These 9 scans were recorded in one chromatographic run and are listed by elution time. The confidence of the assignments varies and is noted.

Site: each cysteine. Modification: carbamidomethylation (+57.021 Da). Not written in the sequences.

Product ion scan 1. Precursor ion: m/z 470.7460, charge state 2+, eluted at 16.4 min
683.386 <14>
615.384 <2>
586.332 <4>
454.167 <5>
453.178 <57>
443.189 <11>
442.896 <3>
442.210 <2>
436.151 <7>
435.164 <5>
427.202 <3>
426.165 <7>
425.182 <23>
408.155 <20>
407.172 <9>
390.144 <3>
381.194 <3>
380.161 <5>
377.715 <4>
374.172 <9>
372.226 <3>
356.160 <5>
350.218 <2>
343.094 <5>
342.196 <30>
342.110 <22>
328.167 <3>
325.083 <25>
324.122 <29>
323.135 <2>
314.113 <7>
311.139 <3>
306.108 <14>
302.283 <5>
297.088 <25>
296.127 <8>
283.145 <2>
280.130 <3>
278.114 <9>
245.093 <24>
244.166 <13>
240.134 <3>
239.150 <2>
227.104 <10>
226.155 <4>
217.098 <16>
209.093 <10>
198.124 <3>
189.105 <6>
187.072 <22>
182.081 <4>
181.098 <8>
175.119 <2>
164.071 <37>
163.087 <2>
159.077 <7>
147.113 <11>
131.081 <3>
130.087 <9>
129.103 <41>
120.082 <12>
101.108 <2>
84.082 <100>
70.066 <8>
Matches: no peptide assigned

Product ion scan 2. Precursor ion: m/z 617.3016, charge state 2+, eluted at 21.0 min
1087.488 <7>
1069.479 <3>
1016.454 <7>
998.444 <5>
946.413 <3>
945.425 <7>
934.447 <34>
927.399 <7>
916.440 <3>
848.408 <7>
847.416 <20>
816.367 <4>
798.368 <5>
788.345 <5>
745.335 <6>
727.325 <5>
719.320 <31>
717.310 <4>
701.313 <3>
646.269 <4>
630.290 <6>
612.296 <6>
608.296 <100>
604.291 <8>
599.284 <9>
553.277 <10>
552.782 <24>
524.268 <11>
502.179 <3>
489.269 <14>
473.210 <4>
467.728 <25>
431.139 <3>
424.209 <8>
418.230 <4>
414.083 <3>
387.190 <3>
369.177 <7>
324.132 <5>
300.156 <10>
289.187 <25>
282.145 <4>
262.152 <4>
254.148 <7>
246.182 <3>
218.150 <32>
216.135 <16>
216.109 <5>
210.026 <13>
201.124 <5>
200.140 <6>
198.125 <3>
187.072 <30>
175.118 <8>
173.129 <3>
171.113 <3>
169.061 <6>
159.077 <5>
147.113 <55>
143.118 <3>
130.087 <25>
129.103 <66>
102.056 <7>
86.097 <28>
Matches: {"EGASK(me)EEAEAAK": "99%"}
Ion assignments: 102.056 [a1] | 129.103 [y1-H2O] | 130.087 [y1-NH3] | 147.113 [y1] | 159.077 [a2] | 169.061 [b2-H2O] | 187.072 [b2] | 200.140 [y2-H2O] | 201.124 [y2-NH3] | 218.150 [y2] | 289.187 [y3] | 418.230 [y4] | 473.210 [b9++] | 489.269 [y5] | 524.268 [y10++] | 552.782 [y11++] | 608.296 [p-H2O++] | 727.325 [b7-H2O] | 745.335 [b7] | 798.368 [b8-H2O] | 816.367 [b8] | 927.399 [b9-H2O] | 945.425 [b9] | 998.444 [b10-H2O] | 1016.454 [b10] | 1069.479 [b11-H2O] | 1087.488 [b11]

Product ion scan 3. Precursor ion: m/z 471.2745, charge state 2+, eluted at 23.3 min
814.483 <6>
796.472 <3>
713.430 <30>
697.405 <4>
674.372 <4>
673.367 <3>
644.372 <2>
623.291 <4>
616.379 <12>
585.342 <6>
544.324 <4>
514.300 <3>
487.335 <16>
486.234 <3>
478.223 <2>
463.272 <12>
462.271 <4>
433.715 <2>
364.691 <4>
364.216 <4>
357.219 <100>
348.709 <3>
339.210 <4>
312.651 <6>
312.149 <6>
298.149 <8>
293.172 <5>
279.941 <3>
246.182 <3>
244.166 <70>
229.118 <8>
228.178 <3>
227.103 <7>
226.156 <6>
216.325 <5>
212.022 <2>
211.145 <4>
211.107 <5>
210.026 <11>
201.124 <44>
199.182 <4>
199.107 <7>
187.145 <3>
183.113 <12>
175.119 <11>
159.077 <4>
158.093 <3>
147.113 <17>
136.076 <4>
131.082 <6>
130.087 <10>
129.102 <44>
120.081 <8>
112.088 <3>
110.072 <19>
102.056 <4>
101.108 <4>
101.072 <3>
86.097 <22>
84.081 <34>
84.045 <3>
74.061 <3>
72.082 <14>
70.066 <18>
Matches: {"EVPEAIRK": "60%"}
Ion assignments: 70.066 [immonium P] | 72.082 [immonium V] | 84.045 [immonium E-H2O] | 84.081 [immonium K-NH3] | 86.097 [immonium L/I] | 101.108 [immonium K] | 102.056 [a1] | 112.088 [immonium R-NH3] | 129.102 [y1-H2O] | 130.087 [y1-NH3] | 147.113 [y1] | 199.107 [int(PE-CO)] | 201.124 [a2] | 211.107 [b2-H2O] | 227.103 [int(PE)] | 229.118 [b2] | 348.709 [y6-NH3++] | 357.219 [y6++] | 462.271 [p-H2O++] | 487.335 [y4] | 616.379 [y5] | 713.430 [y6]

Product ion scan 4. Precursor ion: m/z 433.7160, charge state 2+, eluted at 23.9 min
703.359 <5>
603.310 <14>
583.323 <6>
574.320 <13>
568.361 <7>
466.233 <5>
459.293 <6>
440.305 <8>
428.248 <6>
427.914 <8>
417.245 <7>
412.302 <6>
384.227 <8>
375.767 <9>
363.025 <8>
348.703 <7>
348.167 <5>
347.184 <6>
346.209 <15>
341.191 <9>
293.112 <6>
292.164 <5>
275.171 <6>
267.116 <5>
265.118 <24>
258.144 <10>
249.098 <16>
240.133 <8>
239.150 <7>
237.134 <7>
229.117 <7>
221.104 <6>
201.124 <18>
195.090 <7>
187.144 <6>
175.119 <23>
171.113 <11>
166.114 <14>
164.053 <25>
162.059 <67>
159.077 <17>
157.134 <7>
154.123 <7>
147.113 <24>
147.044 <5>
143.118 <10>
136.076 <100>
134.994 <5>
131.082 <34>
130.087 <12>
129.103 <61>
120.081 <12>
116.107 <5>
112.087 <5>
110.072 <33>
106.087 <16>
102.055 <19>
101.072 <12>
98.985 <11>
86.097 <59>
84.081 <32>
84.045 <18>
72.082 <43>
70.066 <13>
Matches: {"EYDKSPK": "35%"}
Ion assignments: 70.066 [immonium P] | 84.045 [immonium E-H2O] | 84.081 [immonium K-NH3] | 102.055 [a1] | 129.103 [y1-H2O] | 130.087 [y1-NH3] | 136.076 [immonium Y] | 147.113 [y1] | 265.118 [a2] | 293.112 [b2] | 459.293 [y4] | 574.320 [y5]

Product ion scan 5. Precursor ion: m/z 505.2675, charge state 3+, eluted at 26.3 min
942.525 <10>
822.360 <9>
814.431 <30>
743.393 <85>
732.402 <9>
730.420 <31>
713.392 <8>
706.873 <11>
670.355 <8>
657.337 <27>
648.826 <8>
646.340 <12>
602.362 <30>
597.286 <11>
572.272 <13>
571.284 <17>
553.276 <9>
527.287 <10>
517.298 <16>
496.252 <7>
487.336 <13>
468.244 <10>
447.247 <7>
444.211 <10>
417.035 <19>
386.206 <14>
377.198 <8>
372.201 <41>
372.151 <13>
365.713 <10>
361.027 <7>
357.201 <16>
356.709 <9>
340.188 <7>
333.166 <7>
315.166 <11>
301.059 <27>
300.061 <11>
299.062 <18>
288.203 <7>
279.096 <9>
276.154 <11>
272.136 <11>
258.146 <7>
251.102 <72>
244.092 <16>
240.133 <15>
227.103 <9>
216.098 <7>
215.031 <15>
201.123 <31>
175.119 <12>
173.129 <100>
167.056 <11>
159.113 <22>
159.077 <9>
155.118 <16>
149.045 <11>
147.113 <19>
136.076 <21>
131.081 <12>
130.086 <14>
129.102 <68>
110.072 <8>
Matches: {"SVNEQK(me)APELQEK": "85%", "SVNE(me)QKAPELQEK": "10%"}
Ion assignments (first sequence): 129.102 [y1-H2O] | 130.086 [y1-NH3] | 147.113 [y1] | 159.113 [a2] | 258.146 [y2-H2O] | 276.154 [y2] | 340.188 [int(PEL)] | 372.151 [int(NEQ)] | 372.201 [y6++] | 377.198 [b7-H2O++] | 386.206 [b7++] | 468.244 [int(PELQ)] | 517.298 [y4] | 597.286 [int(PELQE)] | 646.340 [y5] | 743.393 [y6] | 814.431 [y7]

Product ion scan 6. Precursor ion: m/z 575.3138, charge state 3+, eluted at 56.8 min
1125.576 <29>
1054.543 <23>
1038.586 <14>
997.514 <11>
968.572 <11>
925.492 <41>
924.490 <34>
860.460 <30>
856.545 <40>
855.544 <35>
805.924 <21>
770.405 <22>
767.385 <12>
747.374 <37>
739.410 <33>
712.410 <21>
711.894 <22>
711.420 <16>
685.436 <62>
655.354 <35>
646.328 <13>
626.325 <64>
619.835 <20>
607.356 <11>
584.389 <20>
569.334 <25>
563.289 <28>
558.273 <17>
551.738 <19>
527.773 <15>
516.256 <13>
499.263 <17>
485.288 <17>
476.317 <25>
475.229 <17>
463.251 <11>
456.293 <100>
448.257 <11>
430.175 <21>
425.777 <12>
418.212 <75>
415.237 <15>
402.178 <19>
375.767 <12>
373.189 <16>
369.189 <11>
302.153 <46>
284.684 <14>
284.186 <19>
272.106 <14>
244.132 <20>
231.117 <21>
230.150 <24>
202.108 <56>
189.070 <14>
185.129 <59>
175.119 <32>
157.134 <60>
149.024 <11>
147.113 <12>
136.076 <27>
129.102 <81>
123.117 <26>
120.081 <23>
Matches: unassigned

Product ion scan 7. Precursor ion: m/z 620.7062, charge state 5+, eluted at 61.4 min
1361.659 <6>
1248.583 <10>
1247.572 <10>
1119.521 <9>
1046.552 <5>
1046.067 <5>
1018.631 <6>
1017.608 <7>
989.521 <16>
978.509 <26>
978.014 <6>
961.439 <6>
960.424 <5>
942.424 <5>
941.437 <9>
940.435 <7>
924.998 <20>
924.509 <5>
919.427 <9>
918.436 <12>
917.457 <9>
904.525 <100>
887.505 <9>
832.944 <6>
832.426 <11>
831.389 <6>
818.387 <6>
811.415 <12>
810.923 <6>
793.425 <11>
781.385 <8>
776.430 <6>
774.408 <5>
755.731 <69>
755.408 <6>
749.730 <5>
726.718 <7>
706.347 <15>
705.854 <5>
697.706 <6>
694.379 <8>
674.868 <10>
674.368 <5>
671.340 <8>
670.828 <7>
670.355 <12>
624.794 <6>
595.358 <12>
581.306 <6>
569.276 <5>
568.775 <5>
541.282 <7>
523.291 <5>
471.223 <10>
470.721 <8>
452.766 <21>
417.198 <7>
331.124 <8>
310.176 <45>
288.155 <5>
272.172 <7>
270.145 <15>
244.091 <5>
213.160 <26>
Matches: {"ELESVYQAQGRYSARIETDVQTVDEGR": "30%"}
Ion assignments: 624.794 [y11++] | 831.389 [b7-H2O] | 917.457 [b16-H2O++] | 1119.521 [y10] | 1248.583 [y11] | 1361.659 [y12]

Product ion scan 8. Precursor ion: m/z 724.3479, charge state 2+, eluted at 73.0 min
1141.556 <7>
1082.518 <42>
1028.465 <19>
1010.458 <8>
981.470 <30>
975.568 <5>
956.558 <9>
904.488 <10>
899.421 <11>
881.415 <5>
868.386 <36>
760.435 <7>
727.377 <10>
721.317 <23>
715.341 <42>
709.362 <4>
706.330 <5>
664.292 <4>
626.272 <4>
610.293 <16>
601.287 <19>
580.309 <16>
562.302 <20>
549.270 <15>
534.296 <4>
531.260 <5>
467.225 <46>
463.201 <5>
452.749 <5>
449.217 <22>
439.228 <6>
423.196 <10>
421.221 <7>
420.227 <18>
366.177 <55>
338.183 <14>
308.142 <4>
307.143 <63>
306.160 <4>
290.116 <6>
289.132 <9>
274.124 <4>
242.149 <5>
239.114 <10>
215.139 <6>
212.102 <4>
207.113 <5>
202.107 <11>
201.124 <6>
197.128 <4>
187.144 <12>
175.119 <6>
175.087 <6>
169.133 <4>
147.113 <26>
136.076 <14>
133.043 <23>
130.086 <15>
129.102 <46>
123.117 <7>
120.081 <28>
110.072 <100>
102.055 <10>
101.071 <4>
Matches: not identified

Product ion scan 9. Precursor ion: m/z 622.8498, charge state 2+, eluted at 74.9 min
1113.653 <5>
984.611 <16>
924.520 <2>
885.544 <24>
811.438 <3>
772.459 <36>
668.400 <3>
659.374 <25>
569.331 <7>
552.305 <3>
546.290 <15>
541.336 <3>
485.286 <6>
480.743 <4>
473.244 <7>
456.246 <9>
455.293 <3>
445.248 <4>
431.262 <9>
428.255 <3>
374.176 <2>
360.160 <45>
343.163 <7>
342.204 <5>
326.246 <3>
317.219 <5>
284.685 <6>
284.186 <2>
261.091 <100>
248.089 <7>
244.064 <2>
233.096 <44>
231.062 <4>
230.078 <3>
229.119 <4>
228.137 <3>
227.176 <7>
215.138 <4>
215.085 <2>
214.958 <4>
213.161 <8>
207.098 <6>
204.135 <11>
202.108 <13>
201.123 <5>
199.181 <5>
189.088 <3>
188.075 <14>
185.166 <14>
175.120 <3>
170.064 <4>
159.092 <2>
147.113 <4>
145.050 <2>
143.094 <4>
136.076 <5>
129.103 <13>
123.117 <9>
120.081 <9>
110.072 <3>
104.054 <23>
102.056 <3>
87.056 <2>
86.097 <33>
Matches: {"VMELILDELR(me)": "75%", "VMELILDE(me)LR": "10%"}
Ion assignments (first sequence): 86.097 [immonium L/I] | 102.056 [immonium E] | 104.054 [immonium M] | 342.204 [int(ILD)] | 360.160 [b3] | 374.176 [int(MEL)] | 431.262 [y3] | 445.248 [a4] | 473.244 [b4] | 546.290 [y4] | 659.374 [y5] | 772.459 [y6] | 885.544 [y7]

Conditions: Proteins were subjected to digestion with trypsin. Mass spectrometer: Q Exactive HF-X. Fragmentation method: HCD.